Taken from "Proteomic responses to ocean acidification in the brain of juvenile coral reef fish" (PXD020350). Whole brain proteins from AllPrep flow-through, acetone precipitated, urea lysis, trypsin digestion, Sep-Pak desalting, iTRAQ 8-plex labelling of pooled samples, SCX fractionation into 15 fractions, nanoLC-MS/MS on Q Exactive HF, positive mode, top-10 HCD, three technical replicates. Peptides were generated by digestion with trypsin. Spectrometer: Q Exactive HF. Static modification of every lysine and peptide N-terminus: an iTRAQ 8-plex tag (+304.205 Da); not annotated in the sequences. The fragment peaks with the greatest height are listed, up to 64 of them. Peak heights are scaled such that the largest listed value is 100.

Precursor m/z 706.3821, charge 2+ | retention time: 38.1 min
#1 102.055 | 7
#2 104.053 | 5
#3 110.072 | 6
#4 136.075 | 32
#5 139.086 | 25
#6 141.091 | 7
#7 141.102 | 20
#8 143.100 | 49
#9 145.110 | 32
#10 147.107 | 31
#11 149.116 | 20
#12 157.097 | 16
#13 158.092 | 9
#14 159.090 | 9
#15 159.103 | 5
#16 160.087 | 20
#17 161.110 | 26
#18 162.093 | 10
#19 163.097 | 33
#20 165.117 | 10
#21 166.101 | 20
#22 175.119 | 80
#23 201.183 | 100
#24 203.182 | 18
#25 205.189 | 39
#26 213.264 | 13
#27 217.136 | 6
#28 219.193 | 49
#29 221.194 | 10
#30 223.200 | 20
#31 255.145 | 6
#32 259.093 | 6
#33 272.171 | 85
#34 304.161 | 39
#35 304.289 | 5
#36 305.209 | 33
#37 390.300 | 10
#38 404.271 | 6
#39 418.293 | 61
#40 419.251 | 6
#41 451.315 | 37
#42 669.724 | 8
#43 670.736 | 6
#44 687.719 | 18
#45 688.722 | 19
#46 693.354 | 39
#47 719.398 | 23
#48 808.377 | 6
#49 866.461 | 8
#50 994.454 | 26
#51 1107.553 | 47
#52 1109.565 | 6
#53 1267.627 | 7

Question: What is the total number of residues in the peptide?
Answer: It contains 8 residues.

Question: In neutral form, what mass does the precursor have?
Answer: 1410.750 Da, obtained as 2 × (m/z − 1.00728).

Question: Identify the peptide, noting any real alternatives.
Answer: {"LWDFIEER": "near certain"}

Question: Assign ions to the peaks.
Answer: [(175.119, "y1"), (304.161, "y2"), (693.354, "y5"), (808.377, "y6"), (994.454, "y7"), (418.293, "b1"), (719.398, "b3"), (866.461, "b4"), (158.092, "y1-NH3"), (390.300, "a1"), (102.055, "immonium E"), (159.090, "immonium W"), (305.209, "whole tag")]

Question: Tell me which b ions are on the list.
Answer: b1, b3 and b4.

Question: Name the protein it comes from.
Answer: E3 ubiquitin-protein ligase makorin-2 (A0A3Q1GFF6), residues 291 to 298.

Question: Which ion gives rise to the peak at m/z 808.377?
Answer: That's y6 at m/z 808.377, in other words the last 6 residues (DFIEER), charge 1+.